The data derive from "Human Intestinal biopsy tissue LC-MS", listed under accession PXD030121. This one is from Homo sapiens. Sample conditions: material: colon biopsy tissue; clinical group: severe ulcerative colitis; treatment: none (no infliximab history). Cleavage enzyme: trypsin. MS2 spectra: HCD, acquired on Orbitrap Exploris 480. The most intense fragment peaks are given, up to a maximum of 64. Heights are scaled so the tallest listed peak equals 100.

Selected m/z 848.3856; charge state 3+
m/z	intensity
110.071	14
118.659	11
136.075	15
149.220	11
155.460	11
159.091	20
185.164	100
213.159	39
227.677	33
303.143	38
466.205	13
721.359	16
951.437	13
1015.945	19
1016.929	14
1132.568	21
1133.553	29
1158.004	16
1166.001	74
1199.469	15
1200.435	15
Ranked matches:
1. IVGGWEC[+57.0215]EQHSQPWQAALYHF, highly likely, 90%
PTMs: carbamidomethylation on C7; Monoisotopic mass: 2542.1488 Da; Source protein: Kallikrein-1 (KLK1, P06870)
Labelled peaks: {"110.07": "H immonium", "136.08": "Y immonium", "159.09": "W immonium", "185.16": "a2", "213.16": "b2", "303.14": "y2", "466.21": "y3", "721.36": "y6", "951.44": "y15(2+)", "1015.95": "y16(2+)", "1132.57": "y9", "1166.00": "y19(2+)"}